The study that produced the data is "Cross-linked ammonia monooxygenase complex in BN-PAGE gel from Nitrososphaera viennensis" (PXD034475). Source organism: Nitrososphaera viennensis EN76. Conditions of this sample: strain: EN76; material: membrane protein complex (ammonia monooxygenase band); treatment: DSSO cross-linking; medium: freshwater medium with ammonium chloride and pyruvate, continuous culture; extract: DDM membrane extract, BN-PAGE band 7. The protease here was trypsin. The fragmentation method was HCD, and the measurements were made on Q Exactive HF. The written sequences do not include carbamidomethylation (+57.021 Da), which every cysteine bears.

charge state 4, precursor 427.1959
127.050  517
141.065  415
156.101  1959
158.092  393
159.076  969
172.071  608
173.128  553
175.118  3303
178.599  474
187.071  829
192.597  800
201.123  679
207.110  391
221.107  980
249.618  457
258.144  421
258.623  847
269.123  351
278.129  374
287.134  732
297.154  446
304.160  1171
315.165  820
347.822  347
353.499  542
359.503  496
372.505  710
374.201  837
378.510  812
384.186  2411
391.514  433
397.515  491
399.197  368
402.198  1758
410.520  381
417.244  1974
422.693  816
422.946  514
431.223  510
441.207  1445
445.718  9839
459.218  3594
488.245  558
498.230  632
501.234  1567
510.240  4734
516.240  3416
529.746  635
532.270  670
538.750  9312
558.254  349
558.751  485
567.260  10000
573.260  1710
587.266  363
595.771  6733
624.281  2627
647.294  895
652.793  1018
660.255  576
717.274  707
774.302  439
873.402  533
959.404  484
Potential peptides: {"K(+72.02)GGSGGGGGESRDDIER": 0.30, "something else": 0.70}
Neutral mass: 1704.754 Da
Matched peaks: [(158.092, "y1-NH3"), (159.076, "int. GE-CO"), (172.071, "int. GGG"), (173.128, "a1"), (175.118, "y1"), (187.071, "int. GE"), (192.597, "b4-H2O 2+"), (221.107, "b5-H2O 2+"), (249.618, "b6-H2O 2+"), (258.144, "b2"), (258.623, "b6 2+"), (278.129, "b7-H2O 2+"), (287.134, "b7 2+"), (297.154, "b3-H2O"), (304.160, "y2"), (315.165, "b3"), (359.503, "y9 3+"), (374.201, "a4"), (378.510, "y10 3+"), (384.186, "b4-H2O"), (397.515, "y11 3+"), (402.198, "b4"), (417.244, "y3"), (422.693, "prec-H2O 4+"), (422.946, "prec-H2O 4+ 13C"), (431.223, "a5"), (441.207, "b5-H2O"), (445.718, "y7 2+"), (459.218, "b5"), (488.245, "a6"), (498.230, "b6-H2O"), (501.234, "y8-H2O 2+"), (510.240, "y8 2+"), (516.240, "b6"), (529.746, "y9-H2O 2+"), (532.270, "y4"), (538.750, "y9 2+"), (558.254, "y10-H2O 2+"), (558.751, "y10-NH3 2+"), (567.260, "y10 2+"), (573.260, "b7"), (595.771, "y11 2+"), (624.281, "y12 2+"), (647.294, "y5"), (652.793, "y13 2+"), (873.402, "y7-NH3")]